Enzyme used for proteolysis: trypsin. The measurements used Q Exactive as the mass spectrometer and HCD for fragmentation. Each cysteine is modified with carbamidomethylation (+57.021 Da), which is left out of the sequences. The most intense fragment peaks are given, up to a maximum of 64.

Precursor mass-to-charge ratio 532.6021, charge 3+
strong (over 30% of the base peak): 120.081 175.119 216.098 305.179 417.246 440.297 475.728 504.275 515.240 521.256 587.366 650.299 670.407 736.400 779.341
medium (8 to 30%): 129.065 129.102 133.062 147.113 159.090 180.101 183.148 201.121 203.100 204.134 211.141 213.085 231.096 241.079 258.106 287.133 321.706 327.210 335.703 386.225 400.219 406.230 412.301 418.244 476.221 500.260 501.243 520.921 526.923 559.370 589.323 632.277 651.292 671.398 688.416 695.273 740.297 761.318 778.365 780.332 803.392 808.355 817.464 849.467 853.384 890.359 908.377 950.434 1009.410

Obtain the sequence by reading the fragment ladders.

Neutral precursor mass: 1594.784 Da, from m/z 532.6021 at charge 3+.

y series, C-terminal residue first, counted from water plus a proton (19.018):
y1 147.113: +128.095 = K
y2 204.134: +57.021 = G
y3 305.179: +101.045 = T
y4 406.230: +101.051 = T
y5 521.256: +115.026 = D
y6 650.299: +129.043 = E
y7 779.341: +129.042 = E
y8 908.377: +129.036 = E
Delta (MH+ - last y): 687.41 = a gap (residues unknown)

Series: b; read from: N-terminus; start: a proton (1.007):
b? 327.210: +326.203 = a gap (residues unknown)
b? 440.297: +113.087 = L/I
b? 587.366: +147.069 = F
b? 688.416: +101.050 = T
b? 817.464: +129.048 = E

From these steps alone: [326.203]LFTEEEDTTGK. L = Leu or Ile.

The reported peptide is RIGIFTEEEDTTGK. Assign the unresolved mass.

326.203 = RIG (calculated 326.207)
The whole peptide comes to 1594.784 Da, against 1594.784 measured.

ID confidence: almost certain
Peak identities:
imm. F: 120.081
b4: 440.297
b5: 587.366
y7: 779.341
y6: 650.299
y3: 305.179
y5: 521.256
b6-H2O: 670.407
y2: 204.134
a5: 559.370
y1-H2O: 129.102
y4: 406.230
y8: 908.377
a4: 412.301
b6: 688.416
y1: 147.113
b7: 817.464
internal TE: 231.096
internal TT: 203.100
internal TE-H2O: 213.085
p-NH3³⁺: 526.923
b3: 327.210
b6-H2O²⁺: 335.703